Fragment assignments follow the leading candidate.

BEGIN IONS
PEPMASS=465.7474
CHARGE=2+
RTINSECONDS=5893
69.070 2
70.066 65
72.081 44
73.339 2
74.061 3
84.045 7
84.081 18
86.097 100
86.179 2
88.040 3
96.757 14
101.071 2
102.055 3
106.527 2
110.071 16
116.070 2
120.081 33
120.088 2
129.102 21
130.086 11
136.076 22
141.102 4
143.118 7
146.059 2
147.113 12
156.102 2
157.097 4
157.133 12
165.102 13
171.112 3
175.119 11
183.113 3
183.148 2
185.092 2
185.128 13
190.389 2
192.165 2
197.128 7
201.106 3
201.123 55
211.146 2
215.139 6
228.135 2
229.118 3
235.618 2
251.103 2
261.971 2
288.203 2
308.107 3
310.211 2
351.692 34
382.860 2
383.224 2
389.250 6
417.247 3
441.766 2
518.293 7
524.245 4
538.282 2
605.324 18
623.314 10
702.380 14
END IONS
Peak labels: 175.119 y1 +R, 288.203 y2 +I, 389.250 y3 +T, 518.293 y4 +E, 605.324 y5 +S, 702.380 y6 +P, 351.692 y6++, 229.118 b2 +DI, 88.040 a1, 201.123 a2, 157.097 internal PS-CO, 183.148 internal IP-CO, 185.092 internal PS, 197.128 internal TI-H2O, 211.146 internal IP, 215.139 internal TI, 70.066 Imm-P, 74.061 Imm-T, 84.045 Imm-E-H2O, 86.097 Imm-L/I, 102.055 Imm-E
Best candidate: DIPSETIR
ID confidence: high
Precursor error: -1.7 ppm
Intensity explained: 53%
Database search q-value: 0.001
Protein: B30.2/SPRY domain-containing protein (TRIADDRAFT_61890, B3SC93)
Location: 626-633
Measured neutral mass: 929.480 Da

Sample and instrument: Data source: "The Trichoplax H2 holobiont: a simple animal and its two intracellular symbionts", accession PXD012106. Organism of origin: Trichoplax sp. H2. Proteolysis was carried out with trypsin. Measured on Q Exactive (HCD).